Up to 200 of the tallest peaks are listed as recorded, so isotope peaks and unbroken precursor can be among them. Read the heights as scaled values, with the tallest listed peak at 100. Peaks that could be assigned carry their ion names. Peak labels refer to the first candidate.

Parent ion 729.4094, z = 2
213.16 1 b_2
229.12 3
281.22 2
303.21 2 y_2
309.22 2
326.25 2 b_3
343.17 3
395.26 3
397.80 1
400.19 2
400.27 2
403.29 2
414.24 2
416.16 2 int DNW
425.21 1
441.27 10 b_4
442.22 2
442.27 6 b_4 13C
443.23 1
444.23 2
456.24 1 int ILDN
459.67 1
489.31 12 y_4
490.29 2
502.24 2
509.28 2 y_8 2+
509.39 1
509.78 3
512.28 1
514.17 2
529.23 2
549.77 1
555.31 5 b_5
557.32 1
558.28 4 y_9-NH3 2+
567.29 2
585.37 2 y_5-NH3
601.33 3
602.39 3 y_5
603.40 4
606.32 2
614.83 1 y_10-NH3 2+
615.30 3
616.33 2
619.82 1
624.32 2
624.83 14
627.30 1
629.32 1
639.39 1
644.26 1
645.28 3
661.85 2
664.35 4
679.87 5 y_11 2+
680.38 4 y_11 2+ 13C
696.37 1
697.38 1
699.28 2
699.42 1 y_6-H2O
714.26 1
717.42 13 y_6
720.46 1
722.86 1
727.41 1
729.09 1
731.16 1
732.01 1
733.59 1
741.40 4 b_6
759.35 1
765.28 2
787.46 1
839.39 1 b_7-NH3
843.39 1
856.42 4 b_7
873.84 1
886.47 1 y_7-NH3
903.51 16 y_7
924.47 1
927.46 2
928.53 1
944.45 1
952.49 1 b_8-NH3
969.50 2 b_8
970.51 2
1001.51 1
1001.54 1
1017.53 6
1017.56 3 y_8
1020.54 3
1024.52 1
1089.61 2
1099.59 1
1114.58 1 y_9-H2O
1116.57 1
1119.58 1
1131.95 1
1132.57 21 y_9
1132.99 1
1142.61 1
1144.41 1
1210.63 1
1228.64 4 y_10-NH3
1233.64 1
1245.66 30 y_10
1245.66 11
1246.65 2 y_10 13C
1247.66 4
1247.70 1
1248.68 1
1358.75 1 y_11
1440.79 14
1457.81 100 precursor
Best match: VILDNWDLSVKR (prob. 99%)
Modified residues: none | Monoisotopic mass: 1456.8038 Da | Mass error: +0.3 ppm | Bond coverage: 9 of 11 | Protein's organism: Flavobacterium johnsoniae | Neutral mass: 1456.804 Da | Peptide ends: one end was not made by the enzyme

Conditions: The sample material stems from Flavobacterium johnsoniae. Sample conditions: medium: CYE medium. The protease here was trypsin. Instrument: timsTOF Pro.